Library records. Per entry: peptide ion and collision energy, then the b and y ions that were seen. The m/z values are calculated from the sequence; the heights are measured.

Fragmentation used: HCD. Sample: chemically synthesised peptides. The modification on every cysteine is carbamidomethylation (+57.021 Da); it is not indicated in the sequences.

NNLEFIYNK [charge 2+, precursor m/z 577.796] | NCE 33
147.1128 27.0 y_1
229.0931 93.0 b_2
261.1557 76.0 y_2
342.1772 31.0 b_3
424.2191 100.0 y_3
471.2198 6.0 b_4
537.3031 37.0 y_4
618.2882 2.0 b_5
684.3715 65.0 y_5
813.4141 62.0 y_6
926.4982 32.0 y_7
1040.5411 5.0 y_8

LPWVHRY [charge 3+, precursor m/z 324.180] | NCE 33
182.0812 2.0 y_1
211.1441 3.0 b_2
238.1242 3.0 y_3^2+
338.1823 18.0 y_2
380.6981 4.0 y_5^2+
429.2245 5.0 y_6^2+
475.2412 58.0 y_3
574.3096 100.0 y_4
760.3889 78.0 y_5

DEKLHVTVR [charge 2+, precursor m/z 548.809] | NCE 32
175.1190 16.0 y_1
245.0768 6.0 b_2
274.1874 3.0 y_2
306.1848 13.0 y_5^2+
362.7269 8.0 y_6^2+
373.1718 8.0 b_3
375.2350 19.0 y_3
426.7743 40.0 y_7^2+
474.3035 35.0 y_4
486.2558 25.0 b_4
491.2956 31.0 y_8^2+
611.3624 100.0 y_5
623.3148 7.0 b_5
722.3832 4.0 b_6
724.4464 57.0 y_6
823.4308 1.0 b_7
852.5414 8.0 y_7
922.4993 2.0 b_8

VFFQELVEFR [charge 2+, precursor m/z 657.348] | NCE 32
175.1190 8.0 y_1
247.1441 52.0 b_2
322.1874 29.0 y_2
394.2125 5.0 b_3
451.2299 25.0 y_3
460.7455 3.0 y_7^2+
534.2797 3.0 y_8^2+
550.2984 29.0 y_4
651.3137 3.0 b_5
663.3824 47.0 y_5
764.3978 2.0 b_6
792.4250 85.0 y_6
920.4836 68.0 y_7
1067.5520 100.0 y_8
1214.6205 13.0 y_9

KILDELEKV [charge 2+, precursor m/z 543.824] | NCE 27
118.0863 9.1 y_1
242.1863 18.2 b_2
246.1812 45.4 y_2
355.2704 13.6 b_3
375.2238 11.4 y_3
470.2973 22.7 b_4
485.2844 6.8 b_8^2+
488.3079 11.4 y_4
599.3399 13.6 b_5
617.3505 20.5 y_5
712.4240 20.5 b_6
732.3774 27.3 y_6
841.4666 79.6 b_7
845.4615 100.0 y_7
958.5455 52.3 y_8
969.5615 11.4 b_8

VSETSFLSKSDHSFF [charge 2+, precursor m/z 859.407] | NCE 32
166.0863 22.0 y_1
187.1077 56.0 b_2
313.1547 23.0 y_2
316.1503 22.0 b_3
400.1867 11.0 y_3
417.1980 24.0 b_4
537.2456 51.0 y_4
607.7957 11.0 y_10^2+
651.3117 20.0 y_11^2+
652.2725 12.0 y_5
659.8173 29.0 b_12^2+
701.8355 18.0 y_12^2+
703.3333 47.0 b_13^2+
739.3046 35.0 y_6
809.8728 27.0 y_14^2+
867.3995 34.0 y_7
954.4316 100.0 y_8
1067.5156 76.0 y_9
1181.5685 28.0 b_11
1214.5841 50.0 y_10
1301.6161 48.0 y_11
1318.6273 13.0 b_12
1402.6637 16.0 y_12
1531.7063 10.0 y_13

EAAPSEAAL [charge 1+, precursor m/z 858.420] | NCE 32
201.0870 21.0 b_2
203.1390 7.0 y_2
272.1241 27.0 b_3
456.2089 92.0 b_5
585.2515 32.0 b_6
587.3035 100.0 y_6
656.2886 32.0 b_7
658.3406 17.0 y_7
727.3257 10.0 b_8

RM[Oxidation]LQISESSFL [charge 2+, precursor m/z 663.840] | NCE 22
132.1019 7.5 y_1
279.1703 79.6 y_2
329.6889 1.1 b_5^2+
366.2024 10.8 y_3
373.2049 4.3 b_6^2+
417.2278 5.4 b_3
437.7262 25.8 b_7^2+
453.2344 12.9 y_4
481.2422 18.3 b_8^2+
524.7582 17.2 b_9^2+
545.2864 17.2 b_4
582.2770 6.5 y_5
598.2924 21.5 b_10^2+
658.3705 54.8 b_5
669.3090 19.4 y_6
745.4025 19.4 b_6
782.3931 6.5 y_7
874.4451 38.7 b_7
910.4517 2.1 y_8
961.4772 33.3 b_8
1048.5092 100.0 b_9
1195.5776 19.4 b_10

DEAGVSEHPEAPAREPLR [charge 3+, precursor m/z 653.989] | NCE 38
175.1190 31.0 y_1
245.0768 68.0 b_2
316.1139 16.0 b_3
373.1354 26.0 b_4
385.2558 26.0 y_3
419.7483 3.0 y_7^2+
455.2669 26.0 y_8^2+
514.2984 4.0 y_4
519.7881 3.0 y_9^2+
568.3146 100.0 y_10^2+
636.8440 52.0 y_11^2+
701.3653 12.0 y_12^2+
744.8813 72.0 y_13^2+
794.4155 13.0 y_14^2+
822.9263 37.0 y_15^2+
825.3373 1.0 b_8
838.4894 3.0 y_7
858.4448 31.0 y_16^2+
909.5265 7.0 y_8
1038.5691 1.0 y_9
1135.6218 10.0 y_10

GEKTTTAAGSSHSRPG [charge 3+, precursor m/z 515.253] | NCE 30
187.0713 13.2 b_2
277.1457 21.1 y_5^2+
315.1663 10.5 b_3
345.1768 13.2 b_7^2+
364.1777 15.8 y_7^2+
392.6884 34.2 y_8^2+
416.2252 55.3 y_4
428.2070 23.7 y_9^2+
463.7256 21.1 y_10^2+
514.2494 39.5 y_11^2+
553.2841 39.5 y_5
564.7676 79.0 b_12^2+
615.2971 100.0 y_13^2+
640.3162 26.3 y_6
679.3445 57.9 y_14^2+
689.3464 13.2 b_7
727.3482 23.7 y_7
784.3696 52.6 y_8
855.4067 44.7 y_9
1027.4916 15.8 y_11

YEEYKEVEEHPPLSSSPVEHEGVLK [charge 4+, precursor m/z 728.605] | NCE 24
147.1128 20.2 y_1
228.1343 7.9 y_6^3+
260.1969 6.7 y_2
293.1132 19.1 b_2
341.6978 15.7 y_6^2+
406.2191 9.0 y_7^2+
422.1558 7.9 b_3
504.2797 32.6 y_9^2+
525.9507 100.0 y_15^3+
545.3293 7.9 y_5
614.6512 12.4 y_17^3+
657.6655 7.9 y_18^3+
668.7882 32.6 b_10^2+
682.3882 12.4 y_6
690.6882 10.1 y_19^3+
691.3698 20.2 y_13^2+
733.7025 10.1 y_20^3+
739.8961 16.9 y_14^2+
776.4008 7.9 y_21^3+
788.4225 70.8 y_15^2+
789.6974 6.7 b_20^3+
811.4308 18.0 y_7
830.7552 18.0 y_22^3+
832.7115 6.7 b_21^3+
873.7694 14.6 y_23^3+
884.7415 14.6 b_23^3+
909.4150 14.6 b_15^2+
922.4362 18.0 b_24^3+
941.4251 13.5 b_7
952.9311 27.0 b_16^2+
1007.5520 9.0 y_9
1050.9917 7.9 b_18^2+
1070.4677 10.1 b_8
1115.5129 7.9 b_19^2+
1199.5103 6.7 b_9
1336.5692 11.2 b_10